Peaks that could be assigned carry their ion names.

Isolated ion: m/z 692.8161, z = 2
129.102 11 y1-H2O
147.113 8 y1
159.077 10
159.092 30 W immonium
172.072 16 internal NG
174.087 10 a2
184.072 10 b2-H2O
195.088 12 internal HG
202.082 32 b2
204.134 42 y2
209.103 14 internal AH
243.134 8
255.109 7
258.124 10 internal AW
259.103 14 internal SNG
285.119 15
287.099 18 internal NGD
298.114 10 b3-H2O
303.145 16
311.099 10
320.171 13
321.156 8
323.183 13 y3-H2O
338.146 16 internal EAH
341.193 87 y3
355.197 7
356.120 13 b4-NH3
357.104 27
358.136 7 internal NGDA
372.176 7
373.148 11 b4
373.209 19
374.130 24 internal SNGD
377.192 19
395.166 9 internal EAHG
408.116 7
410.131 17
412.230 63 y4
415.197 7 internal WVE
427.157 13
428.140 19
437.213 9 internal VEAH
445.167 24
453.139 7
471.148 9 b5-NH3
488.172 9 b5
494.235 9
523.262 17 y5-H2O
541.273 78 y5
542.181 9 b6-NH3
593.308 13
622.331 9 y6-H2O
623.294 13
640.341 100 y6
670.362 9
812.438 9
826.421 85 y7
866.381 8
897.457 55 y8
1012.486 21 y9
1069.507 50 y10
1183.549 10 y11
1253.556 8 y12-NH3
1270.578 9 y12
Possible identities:
1) [Carbamyl]-ASNGDAWVEAHGK, almost certain, 99%
PTMs: carbamylation on the N-terminus; Elemental formula: C58H85N19O21; Calculated mass: 1383.6167 Da; Mass error: +0.7 ppm; Intensity explained: 75%; Cleavages seen: 12 of 12; Measured neutral mass: 1383.618 Da; Stretches of unproven order: none

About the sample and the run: Species sampled: Homo sapiens. Experimental condition: clinical group: histologically normal; time: adult; material: CD4+ T cells; extract: basic reversed-phase peptide fractionation; method: basic reversed-phase fractionation, LTQ Orbitrap Elite; fraction: 10. Cleaved with trypsin. Fragmentation was carried out by HCD.